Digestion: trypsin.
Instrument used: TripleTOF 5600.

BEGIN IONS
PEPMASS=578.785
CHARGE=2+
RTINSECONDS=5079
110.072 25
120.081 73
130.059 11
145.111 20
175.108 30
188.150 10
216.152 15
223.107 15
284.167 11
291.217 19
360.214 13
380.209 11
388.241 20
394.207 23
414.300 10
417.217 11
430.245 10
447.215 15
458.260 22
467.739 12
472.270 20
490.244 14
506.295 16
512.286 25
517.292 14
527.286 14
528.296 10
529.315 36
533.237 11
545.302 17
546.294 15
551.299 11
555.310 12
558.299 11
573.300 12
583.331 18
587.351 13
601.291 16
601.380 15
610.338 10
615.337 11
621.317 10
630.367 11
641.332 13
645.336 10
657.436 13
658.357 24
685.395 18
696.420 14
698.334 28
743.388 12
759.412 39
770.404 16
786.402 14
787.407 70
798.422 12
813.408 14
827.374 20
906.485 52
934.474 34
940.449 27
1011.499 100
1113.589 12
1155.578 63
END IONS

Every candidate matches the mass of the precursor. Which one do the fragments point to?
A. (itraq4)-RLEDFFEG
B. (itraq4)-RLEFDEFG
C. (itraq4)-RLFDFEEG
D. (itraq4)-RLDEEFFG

D, sequence (itraq4)-RLDEEFFG.

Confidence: firm
What each peak is: 120.081 -> imm. F, 223.107 -> y2, 394.207 -> b5++, 414.300 -> b2, 467.739 -> b6++, 512.286 -> b3-NH3, 529.315 -> b3, 630.367 -> a4, 641.332 -> b4-NH3, 658.357 -> b4, 759.412 -> a5, 787.407 -> b5, 906.485 -> a6, 934.474 -> b6